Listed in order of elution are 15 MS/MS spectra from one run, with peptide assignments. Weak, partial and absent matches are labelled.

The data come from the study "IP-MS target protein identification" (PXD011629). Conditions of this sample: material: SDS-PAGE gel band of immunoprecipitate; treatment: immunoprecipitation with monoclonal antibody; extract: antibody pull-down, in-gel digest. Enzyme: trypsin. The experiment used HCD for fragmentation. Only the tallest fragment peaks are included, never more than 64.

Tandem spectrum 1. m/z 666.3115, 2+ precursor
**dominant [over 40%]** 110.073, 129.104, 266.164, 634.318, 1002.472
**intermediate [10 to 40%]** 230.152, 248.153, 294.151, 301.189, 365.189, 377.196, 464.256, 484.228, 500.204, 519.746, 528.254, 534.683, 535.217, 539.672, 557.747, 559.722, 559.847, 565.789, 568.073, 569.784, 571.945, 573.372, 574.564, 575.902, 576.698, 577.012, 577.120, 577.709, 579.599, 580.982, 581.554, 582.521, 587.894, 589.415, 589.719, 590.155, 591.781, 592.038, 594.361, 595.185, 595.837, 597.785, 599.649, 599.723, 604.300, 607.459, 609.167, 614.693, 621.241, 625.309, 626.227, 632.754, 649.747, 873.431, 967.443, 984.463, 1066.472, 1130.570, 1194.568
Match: HKETGNHYAM[Oxidation]K (99%)
Calculated monoisotopic mass: 1330.6088 Da; Mass error: -0.3 ppm; Bond coverage: 5 of 10; Source protein: cAMP-dependent protein kinase catalytic subunit alpha (PRKACA, P17612); Position in protein: 63-73
Peaks accounted for: 110.073 imm. H; 129.104 y1-H2O; 1002.472 y9-CH4SO; 266.164 b2; 634.318 precursor-CH4SO^2; 1066.472 y9; 519.746 b9^2; 248.153 b2-H2O; 873.431 y8-CH4SO; 294.151 y2; 1130.570 y10-CH4SO; 1194.568 y10; 597.785 y10^2; 967.443 b8; 565.789 y10-CH4SO^2; 464.256 y4-CH4SO; 365.189 y3; 528.254 y4; 377.196 b3-H2O; 230.152 y2-CH4SO; 301.189 y3-CH4SO; 484.228 b8^2

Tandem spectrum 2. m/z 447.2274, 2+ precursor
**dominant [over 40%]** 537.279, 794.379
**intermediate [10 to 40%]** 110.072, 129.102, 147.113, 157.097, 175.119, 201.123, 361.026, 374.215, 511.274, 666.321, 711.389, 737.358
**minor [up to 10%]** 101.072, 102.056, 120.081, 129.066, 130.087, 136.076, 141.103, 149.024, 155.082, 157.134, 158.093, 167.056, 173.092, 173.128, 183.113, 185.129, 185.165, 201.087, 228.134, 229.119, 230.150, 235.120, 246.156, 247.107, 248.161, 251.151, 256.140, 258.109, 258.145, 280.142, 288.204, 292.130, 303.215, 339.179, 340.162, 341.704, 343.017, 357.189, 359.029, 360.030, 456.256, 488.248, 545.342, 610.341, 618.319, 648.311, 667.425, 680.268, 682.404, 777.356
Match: VGAEYQAR (99%)
Calculated monoisotopic mass: 892.4403 Da; Mass error: -0.0 ppm; Bond coverage: 7 of 7; Source protein: REST corepressor 3 (RCOR3, Q9P2K3); Position in protein: 3-10
Peaks accounted for: 794.379 y7; 537.279 y4; 737.358 y6; 175.119 y1; 157.097 b2; 129.102 a2; 666.321 y5; 374.215 y3; 136.076 imm. Y; 246.156 y2; 228.134 b3; 173.092 AE-CO internal; 201.087 AE internal; 777.356 y7-NH3; 258.109 GAE internal; 129.066 GA internal; 357.189 y3-NH3; 158.093 y1-NH3; 102.056 imm. E; 101.072 imm. Q; 292.130 YQ internal

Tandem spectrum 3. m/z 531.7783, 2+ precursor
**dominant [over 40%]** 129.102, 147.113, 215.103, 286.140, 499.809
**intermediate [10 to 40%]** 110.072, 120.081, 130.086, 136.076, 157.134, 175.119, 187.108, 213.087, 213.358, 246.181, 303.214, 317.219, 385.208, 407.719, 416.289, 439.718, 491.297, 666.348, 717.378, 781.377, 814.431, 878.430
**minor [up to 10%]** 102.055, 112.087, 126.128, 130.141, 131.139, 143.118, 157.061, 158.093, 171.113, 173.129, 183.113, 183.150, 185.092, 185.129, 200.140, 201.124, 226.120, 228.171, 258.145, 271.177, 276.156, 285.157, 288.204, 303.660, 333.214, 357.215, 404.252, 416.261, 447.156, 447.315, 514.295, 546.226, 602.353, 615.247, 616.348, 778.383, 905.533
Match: ALPDSM[Oxidation]VSVK (99%)
Calculated monoisotopic mass: 1061.5427 Da; Mass error: -0.6 ppm; Bond coverage: 6 of 9; Source protein: Next to BRCA1 gene 1 protein (NBR1, Q14596); Position in protein: 618-627
Peaks accounted for: 129.102 y1-H2O; 147.113 y1; 246.181 y2; 439.718 y8^2; 157.134 a2; 781.377 y7; 130.086 y1-NH3; 814.431 y8-CH4SO; 878.430 y8; 407.719 y8-CH4SO^2; 717.378 y7-CH4SO; 666.348 y6; 602.353 y6-CH4SO; 333.214 y3; 447.156 PDSM[Oxidation] internal; 228.171 y2-H2O; 185.129 b2; 546.226 PDSM[Oxidation]V internal

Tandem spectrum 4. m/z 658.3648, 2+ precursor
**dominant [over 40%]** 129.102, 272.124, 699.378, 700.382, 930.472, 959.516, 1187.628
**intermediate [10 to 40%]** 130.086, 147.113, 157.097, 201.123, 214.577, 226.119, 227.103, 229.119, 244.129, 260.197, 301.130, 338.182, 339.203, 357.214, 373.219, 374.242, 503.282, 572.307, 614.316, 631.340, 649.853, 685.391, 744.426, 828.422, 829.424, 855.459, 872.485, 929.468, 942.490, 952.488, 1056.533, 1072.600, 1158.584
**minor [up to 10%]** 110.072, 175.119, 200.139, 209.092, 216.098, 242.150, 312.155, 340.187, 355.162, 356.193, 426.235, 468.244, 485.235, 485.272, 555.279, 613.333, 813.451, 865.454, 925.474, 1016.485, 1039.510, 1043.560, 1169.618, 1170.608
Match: KDLSQLQENLK (99%)
Calculated monoisotopic mass: 1314.7143 Da; Mass error: +0.5 ppm; Bond coverage: 10 of 10; Source protein: Cell division cycle and apoptosis regulator protein 1 (CCAR1, Q8IX12); Position in protein: 1088-1098
Peaks accounted for: 129.102 y1-H2O; 959.516 y8; 1187.628 y10; 1072.600 y9; 744.426 y6; 147.113 y1; 357.214 b3; 226.119 b2-H2O; 244.129 b2; 374.242 y3; 503.282 y4; 631.340 y5; 260.197 y2; 942.490 b8; 201.123 LS internal; 649.853 precursor-NH3^2; 130.086 y1-NH3; 1056.533 b9; 872.485 y7; 227.103 b2-NH3; 614.316 y5-NH3; 339.203 b3-H2O; 685.391 b6; 572.307 b5; 229.119 DL internal; 855.459 y7-NH3; 1169.618 b10; 813.451 b7; 1170.608 y10-NH3; 242.150 QL internal; 485.272 y4-H2O; 1039.510 b9-NH3; 485.235 LQEN internal; 555.279 b5-NH3; 340.187 b3-NH3; 426.235 b4-H2O; 613.333 y5-H2O; 216.098 SQ internal
Probably co-isolated: GVDLTEPTQPTR/2 at m/z 657.34, with 157.097 b2; 175.119 y1; 272.124 b3; 373.219 y3; 699.378 y6; 828.422 y7; 929.468 y8

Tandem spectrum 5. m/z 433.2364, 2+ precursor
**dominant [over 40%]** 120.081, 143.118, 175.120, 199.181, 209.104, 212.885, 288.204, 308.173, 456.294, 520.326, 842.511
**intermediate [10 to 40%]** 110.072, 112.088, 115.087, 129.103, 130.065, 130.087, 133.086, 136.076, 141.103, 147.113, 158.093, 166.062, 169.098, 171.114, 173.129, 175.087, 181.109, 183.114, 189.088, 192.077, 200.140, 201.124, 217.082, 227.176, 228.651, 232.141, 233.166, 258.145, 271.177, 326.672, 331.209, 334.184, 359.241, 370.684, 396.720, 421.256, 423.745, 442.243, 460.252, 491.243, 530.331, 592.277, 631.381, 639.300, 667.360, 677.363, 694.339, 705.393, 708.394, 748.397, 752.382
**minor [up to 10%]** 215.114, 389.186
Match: ILDTFEK (90%)
Calculated monoisotopic mass: 864.4593 Da; Mass error: -1.2 ppm; Bond coverage: 3 of 6
Peaks accounted for: 120.081 imm. F; 199.181 a2; 129.103 y1-H2O; 147.113 y1; 639.300 y5; 752.382 y6; 130.087 y1-NH3; 227.176 b2; 258.145 y2-H2O

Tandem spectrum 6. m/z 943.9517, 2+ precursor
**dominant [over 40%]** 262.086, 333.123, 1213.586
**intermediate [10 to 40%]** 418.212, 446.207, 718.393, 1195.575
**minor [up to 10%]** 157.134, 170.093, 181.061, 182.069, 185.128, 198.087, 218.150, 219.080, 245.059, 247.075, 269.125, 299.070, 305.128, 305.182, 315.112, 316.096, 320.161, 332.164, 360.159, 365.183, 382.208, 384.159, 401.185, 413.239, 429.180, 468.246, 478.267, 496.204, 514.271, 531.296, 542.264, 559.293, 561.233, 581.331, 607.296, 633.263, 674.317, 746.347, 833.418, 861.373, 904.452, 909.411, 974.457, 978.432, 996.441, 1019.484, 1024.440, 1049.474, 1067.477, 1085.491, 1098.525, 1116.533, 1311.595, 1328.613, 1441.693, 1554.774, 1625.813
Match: NM[Oxidation]AILDPPDADHLYSAK (99%)
Calculated monoisotopic mass: 1885.8880 Da; Mass error: +0.4 ppm; Bond coverage: 14 of 16; Source protein: Cell division cycle and apoptosis regulator protein 1 (CCAR1, Q8IX12); Position in protein: 432-448
Peaks accounted for: 1213.586 y11; 333.123 b3; 262.086 b2; 446.207 b4; 418.212 a4; 718.393 y6; 1195.575 y11-H2O; 269.125 b3-CH4SO; 607.296 y11^2; 1116.533 y10; 1328.613 y12; 1441.693 y13; 904.452 y8; 316.096 b3-NH3; 633.263 PPDADH internal; 674.317 b6; 1019.484 y9; 468.246 y4; 429.180 b4-NH3; 245.059 b2-NH3; 559.293 b5; 198.087 b2-CH4SO; 496.204 PPDAD internal; 332.164 M[Oxidation]AI internal; 305.182 y3; 581.331 y5; 315.112 b3-H2O; 833.418 y7; 531.296 a5; 305.128 a3; 382.208 b4-CH4SO; 157.134 AI-CO internal; 185.128 AI internal; 218.150 y2; 1098.525 y10-H2O; 542.264 b5-NH3; 1625.813 y15; 1311.595 y12-NH3; 1554.774 y14; 413.239 AILD internal; 219.080 M[Oxidation]A internal

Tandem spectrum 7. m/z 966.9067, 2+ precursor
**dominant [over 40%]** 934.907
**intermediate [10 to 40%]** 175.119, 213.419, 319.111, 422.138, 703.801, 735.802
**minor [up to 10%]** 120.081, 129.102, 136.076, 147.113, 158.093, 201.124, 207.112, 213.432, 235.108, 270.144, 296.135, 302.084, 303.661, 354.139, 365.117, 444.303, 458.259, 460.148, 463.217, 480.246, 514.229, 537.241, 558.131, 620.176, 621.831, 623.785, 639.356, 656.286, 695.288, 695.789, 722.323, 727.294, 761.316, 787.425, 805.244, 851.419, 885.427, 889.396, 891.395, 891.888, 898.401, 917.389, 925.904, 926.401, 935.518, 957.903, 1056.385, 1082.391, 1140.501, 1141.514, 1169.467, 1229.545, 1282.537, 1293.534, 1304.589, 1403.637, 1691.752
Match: FSLDC[Carbamidomethyl]PSC[Carbamidomethyl]DM[Oxidation]MELRR (50%) or FSLDC[Carbamidomethyl]PSC[Carbamidomethyl]DMM[Oxidation]ELRR (40%)
Positional isomers that this scan does not fully resolve.
Source protein: Cell division cycle and apoptosis regulator protein 1 (CCAR1, Q8IX12); Position in protein: 369-383
Peaks accounted for, taking the likeliest candidate: 934.907 precursor-CH4SO^2; 703.801 y11-CH4SO^2; 735.802 y11^2; 175.119 y1; 787.425 y6-CH4SO; 851.419 y6; 957.903 precursor-H2O^2; 463.217 b4; 444.303 y3; 727.294 y11-NH3^2; 235.108 b2; 120.081 imm. F; 1082.391 b9; 1293.534 y10-NH3; 158.093 y1-NH3; 207.112 a2

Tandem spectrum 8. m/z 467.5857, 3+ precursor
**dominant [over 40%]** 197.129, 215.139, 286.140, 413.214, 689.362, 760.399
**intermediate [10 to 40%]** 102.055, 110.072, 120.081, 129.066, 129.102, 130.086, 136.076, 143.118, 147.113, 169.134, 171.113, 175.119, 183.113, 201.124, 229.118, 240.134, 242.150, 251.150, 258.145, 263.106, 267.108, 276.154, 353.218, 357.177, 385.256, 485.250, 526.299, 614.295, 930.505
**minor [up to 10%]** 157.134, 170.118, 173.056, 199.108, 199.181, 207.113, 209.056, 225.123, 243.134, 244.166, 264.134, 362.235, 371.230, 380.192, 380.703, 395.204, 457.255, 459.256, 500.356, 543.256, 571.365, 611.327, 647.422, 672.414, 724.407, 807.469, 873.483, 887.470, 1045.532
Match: EILDGLAYIHEK (99%)
Calculated monoisotopic mass: 1399.7347 Da; Mass error: +0.4 ppm; Bond coverage: 10 of 11; Source protein: eIF-2-alpha kinase GCN2 (EIF2AK4, Q9P2K8); Position in protein: 831-842
Peaks accounted for: 760.399 y6; 215.139 a2; 413.214 y3; 689.362 y5; 286.140 LDG internal; 526.299 y4; 143.118 GL-CO internal; 110.072 imm. H; 136.076 imm. Y; 267.108 HE internal; 258.145 y2-H2O; 129.102 y1-H2O; 201.124 LD-CO internal; 229.118 LD internal; 930.505 y8; 171.113 GL internal; 276.154 y2; 147.113 y1; 485.250 AYIH internal; 357.177 DGLA internal; 242.150 GLA internal; 130.086 y1-NH3; 251.150 IH internal; 102.055 a1; 1045.532 y9; 207.113 y3^2; 225.123 b2-H2O; 173.056 DG internal; 380.192 IHE internal; 543.256 YIHE internal; 395.204 y3-H2O; 243.134 b2; 380.703 y6^2; 873.483 y7

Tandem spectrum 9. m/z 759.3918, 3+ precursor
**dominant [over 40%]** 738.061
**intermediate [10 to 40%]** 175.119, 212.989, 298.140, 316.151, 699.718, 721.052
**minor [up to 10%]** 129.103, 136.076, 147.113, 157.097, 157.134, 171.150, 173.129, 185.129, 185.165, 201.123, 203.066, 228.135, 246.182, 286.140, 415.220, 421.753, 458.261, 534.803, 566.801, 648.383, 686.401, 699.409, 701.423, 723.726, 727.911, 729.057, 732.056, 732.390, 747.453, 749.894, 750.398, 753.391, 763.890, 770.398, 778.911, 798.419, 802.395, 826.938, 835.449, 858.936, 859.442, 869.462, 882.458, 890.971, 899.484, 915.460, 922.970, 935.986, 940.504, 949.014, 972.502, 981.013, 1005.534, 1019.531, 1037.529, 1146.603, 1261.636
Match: DSIVQLC[Carbamidomethyl]TARPERPM[Oxidation]AFLR (90%)
Calculated monoisotopic mass: 2275.1565 Da; Mass error: -1.3 ppm; Bond coverage: 7 of 18; Source protein: cAMP-dependent protein kinase type I-alpha regulatory subunit (PRKAR1A, P10644); Position in protein: 33-51
Peaks accounted for: 738.061 precursor-CH4SO^3; 175.119 y1; 298.140 b3-H2O; 721.052 y18^3; 316.151 b3; 922.970 y15-NH3^2; 750.398 y6; 859.442 y14-NH3^2 iso1; 415.220 b4; 203.066 b2; 972.502 y16-NH3^2; 802.395 y13-NH3^2; 686.401 y6-CH4SO; 858.936 y14-NH3^2; 949.014 y16-CH4SO^2; 763.890 b13^2; 753.391 precursor-H2O^3; 566.801 y9^2; 981.013 y16^2; 534.803 y9-CH4SO^2

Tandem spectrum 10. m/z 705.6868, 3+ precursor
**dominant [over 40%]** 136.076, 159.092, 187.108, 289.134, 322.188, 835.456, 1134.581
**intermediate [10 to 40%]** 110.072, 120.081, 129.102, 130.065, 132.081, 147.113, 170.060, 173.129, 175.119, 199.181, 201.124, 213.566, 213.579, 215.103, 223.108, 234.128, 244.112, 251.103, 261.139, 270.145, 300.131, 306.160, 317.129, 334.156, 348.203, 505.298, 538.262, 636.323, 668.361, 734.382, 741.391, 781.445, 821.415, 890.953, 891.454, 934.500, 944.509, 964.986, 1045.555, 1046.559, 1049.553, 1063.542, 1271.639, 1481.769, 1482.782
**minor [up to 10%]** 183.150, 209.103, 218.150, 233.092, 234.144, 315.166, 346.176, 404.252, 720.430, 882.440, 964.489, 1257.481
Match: not identified

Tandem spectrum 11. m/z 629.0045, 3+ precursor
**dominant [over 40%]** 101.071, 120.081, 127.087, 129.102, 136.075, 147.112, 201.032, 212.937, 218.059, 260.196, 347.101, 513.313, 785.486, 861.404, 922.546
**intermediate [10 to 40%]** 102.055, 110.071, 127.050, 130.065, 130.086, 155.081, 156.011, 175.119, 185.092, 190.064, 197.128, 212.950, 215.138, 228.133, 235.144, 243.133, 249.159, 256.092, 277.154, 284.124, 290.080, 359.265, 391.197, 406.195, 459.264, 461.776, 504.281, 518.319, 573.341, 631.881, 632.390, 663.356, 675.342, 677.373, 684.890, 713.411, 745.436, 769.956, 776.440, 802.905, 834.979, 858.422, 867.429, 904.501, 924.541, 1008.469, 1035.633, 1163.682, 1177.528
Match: GC[Carbamidomethyl]ELYVQLHGIQQVLK (99%)
Calculated monoisotopic mass: 1883.9928 Da; Mass error: -0.6 ppm; Bond coverage: 11 of 15; Source protein: cAMP-dependent protein kinase type I-beta regulatory subunit (PRKAR1B, P31321); Position in protein: 17-32
Peaks accounted for: 218.059 b2; 785.486 y7; 922.546 y8; 136.075 imm. Y; 101.071 imm. Q; 129.102 y1-H2O; 147.112 y1; 260.196 y2; 347.101 b3; 713.411 y12^2; 190.064 a2; 1035.633 y9; 391.197 YVQ internal; 130.086 y1-NH3; 631.881 y11^2; 110.071 imm. H; 769.956 y13^2; 102.055 imm. E; 461.776 y8^2; 406.195 ELY internal; 518.319 y9^2; 1163.682 y10; 504.281 LYVQ internal; 359.265 y3

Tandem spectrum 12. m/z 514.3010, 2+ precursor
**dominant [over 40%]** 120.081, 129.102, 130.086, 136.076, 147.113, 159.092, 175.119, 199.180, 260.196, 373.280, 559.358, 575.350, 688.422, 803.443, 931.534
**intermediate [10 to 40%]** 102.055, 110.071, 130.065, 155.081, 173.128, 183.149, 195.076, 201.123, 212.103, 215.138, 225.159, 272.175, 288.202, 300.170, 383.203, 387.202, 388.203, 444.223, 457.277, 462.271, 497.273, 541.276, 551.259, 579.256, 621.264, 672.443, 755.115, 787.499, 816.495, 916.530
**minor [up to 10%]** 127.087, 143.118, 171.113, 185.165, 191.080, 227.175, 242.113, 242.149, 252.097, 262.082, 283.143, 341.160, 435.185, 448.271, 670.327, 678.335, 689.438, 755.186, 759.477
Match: NPGSLWILK (99%)
Calculated monoisotopic mass: 1026.5862 Da; Mass error: +1.2 ppm; Bond coverage: 8 of 8; Source protein: Sideroflexin-4 (SFXN4, Q6P4A7); Position in protein: 280-288
Peaks accounted for: 159.092 imm. W; 147.113 y1; 129.102 y1-H2O; 260.196 y2; 130.086 y1-NH3; 559.358 y4; 373.280 y3; 816.495 y7; 457.277 y8^2; 195.076 b2-NH3; 212.103 b2; 541.276 PGSLW internal; 444.223 GSLW internal; 672.443 y5; 387.202 SLW internal; 448.271 y8-H2O^2; 242.113 PGS internal; 252.097 b3-NH3; 759.477 y6

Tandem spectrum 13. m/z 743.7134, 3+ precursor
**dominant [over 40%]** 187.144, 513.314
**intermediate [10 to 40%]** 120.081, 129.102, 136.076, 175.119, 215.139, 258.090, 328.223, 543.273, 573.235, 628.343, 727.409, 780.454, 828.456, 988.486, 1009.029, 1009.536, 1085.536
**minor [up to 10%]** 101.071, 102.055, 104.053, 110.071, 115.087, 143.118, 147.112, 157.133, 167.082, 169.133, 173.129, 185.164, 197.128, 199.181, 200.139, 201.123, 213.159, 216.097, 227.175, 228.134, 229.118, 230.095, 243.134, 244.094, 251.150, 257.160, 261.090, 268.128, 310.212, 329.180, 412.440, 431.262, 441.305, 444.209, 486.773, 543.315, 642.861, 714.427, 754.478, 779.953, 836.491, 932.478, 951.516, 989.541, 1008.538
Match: TLLITNIDMEPC[Carbamidomethyl]TVDPQLR (99%)
Calculated monoisotopic mass: 2228.1181 Da; Mass error: +0.1 ppm; Bond coverage: 10 of 18; Source protein: A-kinase anchor protein 11 (AKAP11, Q9UKA4); Position in protein: 1809-1827
Peaks accounted for: 513.314 y4; 187.144 a2; 215.139 b2; 1085.536 y9; 828.456 y7; 543.273 y9^2; 328.223 b3; 175.119 y1; 628.343 y5; 988.486 y8; 727.409 y6; 573.235 PC[Carbamidomethyl]TVD internal; 258.090 PC[Carbamidomethyl] internal; 101.071 imm. Q; 230.095 PC[Carbamidomethyl]-CO internal; 201.123 TV internal; 173.129 TV-CO internal; 329.180 ITN internal; 197.128 b2-H2O; 228.134 NI internal; 216.097 TN internal; 104.053 imm. M; 257.160 y4^2; 102.055 imm. E; 227.175 LL internal; 310.212 b3-H2O; 199.181 LL-CO internal; 200.139 NI-CO internal; 444.209 TNID internal; 441.305 b4; 261.090 ME internal; 229.118 ID internal

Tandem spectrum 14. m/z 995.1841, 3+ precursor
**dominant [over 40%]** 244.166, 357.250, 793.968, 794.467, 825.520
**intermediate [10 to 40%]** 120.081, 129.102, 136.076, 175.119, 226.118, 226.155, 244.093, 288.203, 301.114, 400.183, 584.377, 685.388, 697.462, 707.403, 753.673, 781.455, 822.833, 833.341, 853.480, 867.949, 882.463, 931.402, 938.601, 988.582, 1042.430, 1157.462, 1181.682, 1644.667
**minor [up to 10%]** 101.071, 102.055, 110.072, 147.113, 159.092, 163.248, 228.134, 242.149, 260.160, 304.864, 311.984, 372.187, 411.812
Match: NEGVSSVLLGASNADQLM[Oxidation]ENIGAIQVLPK (90%)
Calculated monoisotopic mass: 2982.5332 Da; Mass error: -0.9 ppm; Bond coverage: 11 of 28; Source protein: Voltage-gated potassium channel subunit beta-2 (KCNAB2, Q13303); Position in protein: 314-342
Peaks accounted for: 244.166 y2; 825.520 y8; 357.250 y3; 244.093 b2; 301.114 b3; 129.102 y1-H2O; 697.462 y6; 1181.682 y11; 938.601 y9; 400.183 b4; 882.463 b9-NH3; 584.377 y5; 226.155 y2-H2O; 147.113 y1; 101.071 imm. Q; 372.187 a4; 102.055 imm. E; 242.149 LGA internal

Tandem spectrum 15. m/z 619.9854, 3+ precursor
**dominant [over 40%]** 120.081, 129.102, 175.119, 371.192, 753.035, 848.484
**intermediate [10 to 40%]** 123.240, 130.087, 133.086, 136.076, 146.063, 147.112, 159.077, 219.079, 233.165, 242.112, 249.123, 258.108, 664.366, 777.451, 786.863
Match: not identified